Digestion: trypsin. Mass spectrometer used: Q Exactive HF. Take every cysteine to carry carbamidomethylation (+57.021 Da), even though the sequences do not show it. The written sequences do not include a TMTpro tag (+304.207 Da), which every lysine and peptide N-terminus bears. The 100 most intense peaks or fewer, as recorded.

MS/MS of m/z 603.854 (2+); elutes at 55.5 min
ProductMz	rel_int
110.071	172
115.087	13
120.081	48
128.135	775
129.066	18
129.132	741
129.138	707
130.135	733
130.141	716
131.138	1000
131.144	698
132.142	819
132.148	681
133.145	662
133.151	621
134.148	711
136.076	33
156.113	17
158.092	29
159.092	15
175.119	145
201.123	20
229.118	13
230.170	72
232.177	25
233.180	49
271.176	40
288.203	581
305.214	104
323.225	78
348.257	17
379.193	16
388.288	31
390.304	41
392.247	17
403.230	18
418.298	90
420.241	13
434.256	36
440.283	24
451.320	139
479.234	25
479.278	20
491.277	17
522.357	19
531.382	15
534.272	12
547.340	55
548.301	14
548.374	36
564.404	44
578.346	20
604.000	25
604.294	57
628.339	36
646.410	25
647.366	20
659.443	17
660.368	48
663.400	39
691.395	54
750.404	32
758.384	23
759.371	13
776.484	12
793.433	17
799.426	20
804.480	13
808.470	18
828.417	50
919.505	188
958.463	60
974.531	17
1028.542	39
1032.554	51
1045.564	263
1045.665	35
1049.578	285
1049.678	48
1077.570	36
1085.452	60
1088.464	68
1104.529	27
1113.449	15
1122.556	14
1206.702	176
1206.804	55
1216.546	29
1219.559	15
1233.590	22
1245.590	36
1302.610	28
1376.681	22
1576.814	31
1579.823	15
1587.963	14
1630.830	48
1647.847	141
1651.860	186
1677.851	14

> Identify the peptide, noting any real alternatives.
IEGSIDIR
Confidence: very strong

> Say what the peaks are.
y(1): 175.12
y(2): 288.20
y(3): 403.23
y(6): 660.37
b(1): 418.30
b(2): 547.34
b(4): 691.40
b(5): 804.48
b(6): 919.51
y(1)-NH3: 158.09
y(2)-NH3: 271.18
a(1): 390.30
a(4): 663.40
a(5): 776.48
p: 1206.70
tag ion: 305.21
reporter ion: 128.14
reporter ion: 129.13
reporter ion: 129.14
reporter ion: 130.14
reporter ion: 130.14
reporter ion: 131.14
reporter ion: 131.14
reporter ion: 132.14
reporter ion: 132.15
reporter ion: 133.15
reporter ion: 133.15
reporter ion: 134.15

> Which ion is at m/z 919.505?
At m/z 919.505: b(6), corresponding to the first 6 residues (IEGSID), charge 1+.

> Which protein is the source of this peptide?
1-phosphatidylinositol 4,5-bisphosphate phosphodiesterase gamma-1 (Plcg1, P10686), residues 69 to 76.

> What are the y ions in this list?
y1, y2, y3 and y6.